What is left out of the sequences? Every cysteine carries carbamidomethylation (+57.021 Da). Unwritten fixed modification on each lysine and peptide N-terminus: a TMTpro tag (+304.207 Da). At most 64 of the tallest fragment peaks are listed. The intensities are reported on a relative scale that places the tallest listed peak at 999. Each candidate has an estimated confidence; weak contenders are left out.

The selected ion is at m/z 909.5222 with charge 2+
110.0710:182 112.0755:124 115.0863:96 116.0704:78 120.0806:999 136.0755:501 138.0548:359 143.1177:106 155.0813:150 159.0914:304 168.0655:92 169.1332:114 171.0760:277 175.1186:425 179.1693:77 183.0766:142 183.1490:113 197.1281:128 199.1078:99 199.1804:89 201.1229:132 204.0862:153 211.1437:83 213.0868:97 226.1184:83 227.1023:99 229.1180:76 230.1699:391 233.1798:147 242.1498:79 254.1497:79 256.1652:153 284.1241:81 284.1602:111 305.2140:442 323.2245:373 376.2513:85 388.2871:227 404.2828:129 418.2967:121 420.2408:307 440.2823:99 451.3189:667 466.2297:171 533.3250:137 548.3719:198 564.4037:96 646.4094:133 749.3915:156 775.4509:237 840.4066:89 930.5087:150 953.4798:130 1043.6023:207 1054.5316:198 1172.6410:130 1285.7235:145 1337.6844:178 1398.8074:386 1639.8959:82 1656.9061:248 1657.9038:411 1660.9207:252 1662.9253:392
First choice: DILEIGAQWSILR - 99%
PTMs: only the fixed ones; Elemental formula: C77[13C]7H137N19[15N]2O23; Theoretical neutral mass: 1817.0372 Da; Precursor mass error: -4.0 ppm; Explained intensity: 24%; Protein match: 26S proteasome non-ATPase regulatory subunit 8 (PSMD8, P48556); Order not fixed by the main ion series: G6-L12
Assignments:
imm(W) 159.09
y1 175.12
int. IGA 242.15
tag ion 305.21
b1 420.24
b2 533.33
b3 646.41
b4 775.45
y8 930.51
y9 1043.60
y10 1172.64
y11 1285.72
y12 1398.81

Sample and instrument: Origin (species): Homo sapiens. The enzyme used for digestion was trypsin. The mass spectrometer used was Orbitrap Exploris 480, with HCD as the fragmentation method.